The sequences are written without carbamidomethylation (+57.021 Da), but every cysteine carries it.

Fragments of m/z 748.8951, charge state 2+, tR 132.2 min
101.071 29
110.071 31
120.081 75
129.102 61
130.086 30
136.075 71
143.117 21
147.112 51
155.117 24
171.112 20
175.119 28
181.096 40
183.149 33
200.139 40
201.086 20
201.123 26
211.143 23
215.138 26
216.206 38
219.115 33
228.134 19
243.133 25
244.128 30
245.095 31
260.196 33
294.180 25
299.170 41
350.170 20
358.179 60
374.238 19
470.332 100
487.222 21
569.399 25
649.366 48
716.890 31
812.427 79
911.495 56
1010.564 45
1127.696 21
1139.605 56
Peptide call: M(+15.99)PLEVVYGFANLK
Match confidence: 0.50
Other possibilities: M(+15.99)PIEVVYGFANLK [0.50]
Neutral mass: 1495.776 Da
Peak assignments under the best match: y1 (147.112), y2 (260.196), y3 (374.238), y6 (649.366), y7 (812.427), y8 (911.495), y9 (1010.564), y10 (1139.605), b2 (245.095), b3 (358.179), b4 (487.222), y1-H2O (129.102), y1-NH3 (130.086), b2-CH4SO (181.096), b3-CH4SO (294.180), precursor-CH4SO^2 (716.890), internal-PL-CO (183.149), internal-NL-CO (200.139), internal-PL (211.143), internal-LE-CO (215.138), internal-NL (228.134), internal-LE (243.133), internal-ANL (299.170), immonium F (120.081), immonium Y (136.075)

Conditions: Recorded for this sample: organism: microbial mat metagenome (Epsilon- and Gammaproteobacteria); material: filamentous microbial biofilm; setting: shallow-water marine gas vent, about 3 m depth; extract: total protein, Laemmli buffer and urea, in-gel trypsin digest; method: label-free nanoLC-MS/MS, C18, Q Exactive HF, data-dependent acquisition. The digestion used trypsin.